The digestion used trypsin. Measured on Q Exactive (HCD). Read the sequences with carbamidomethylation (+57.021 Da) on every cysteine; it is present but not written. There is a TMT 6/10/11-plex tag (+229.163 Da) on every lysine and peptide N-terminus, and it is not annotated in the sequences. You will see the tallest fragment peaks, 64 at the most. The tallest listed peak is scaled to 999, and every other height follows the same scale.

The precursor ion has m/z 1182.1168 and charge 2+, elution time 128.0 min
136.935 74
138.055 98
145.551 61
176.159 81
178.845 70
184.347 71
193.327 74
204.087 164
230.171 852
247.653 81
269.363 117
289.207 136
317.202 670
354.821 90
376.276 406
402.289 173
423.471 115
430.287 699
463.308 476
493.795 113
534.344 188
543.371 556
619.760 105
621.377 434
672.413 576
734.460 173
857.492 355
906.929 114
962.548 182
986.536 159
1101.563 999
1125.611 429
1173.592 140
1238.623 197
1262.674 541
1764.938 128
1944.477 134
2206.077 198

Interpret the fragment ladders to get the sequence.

The precursor's neutral mass is 2362.219 Da, given m/z 1182.1168 and charge 2+.

y ions in order from the C-terminus, measured from water plus a proton (19.018):
y1 376.276: +357.258 = K(+229.16)
y2 463.308: +87.032 = S
y3 534.344: +71.036 = A
y4 621.377: +87.033 = S
y5 734.460: +113.083 = L/I
y7 962.548: +228.088 = a gap consistent with M + P, or N + N
y8 1125.611: +163.063 = Y
y9 1262.674: +137.063 = H
Last y ion to MH+: 1100.55 = a stretch of undetermined residues

b ladder, read from the N-terminal end, beginning with a proton (1.007):
b1 317.202: +316.195 = S with the terminal +229.16
b2 430.287: +113.085 = L/I
b3 543.371: +113.084 = L/I
b4 672.413: +129.042 = E
b6 857.492: +185.079 = a gap consistent with A + N, or G + Q
b7 986.536: +129.044 = E
b8 1101.563: +115.027 = D
b9 1238.623: +137.060 = H

These singly charged ions give only part of the sequence: SLLE[185.079 Da]EDHY[228.088 Da]LSASK. L = Leu or Ile.

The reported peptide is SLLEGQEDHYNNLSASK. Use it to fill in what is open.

185.079: GQ, 185.080 by calculation
228.088: NN, 228.086 by calculation
Whole peptide: calculated 2362.217 Da, measured 2362.219.

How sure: 99%
Annotation: 376.276: y1+, 463.308: y2+, 534.344: y3+, 621.377: y4+, 734.460: y5+, 962.548: y7+, 1125.611: y8+, 1262.674: y9+, 317.202: b1+, 430.287: b2+, 543.371: b3+, 672.413: b4+, 857.492: b6+, 986.536: b7+, 1101.563: b8+, 1238.623: b9+, 906.929: b14-NH3++, 289.207: a1+, 402.289: a2+, 230.171: tag ion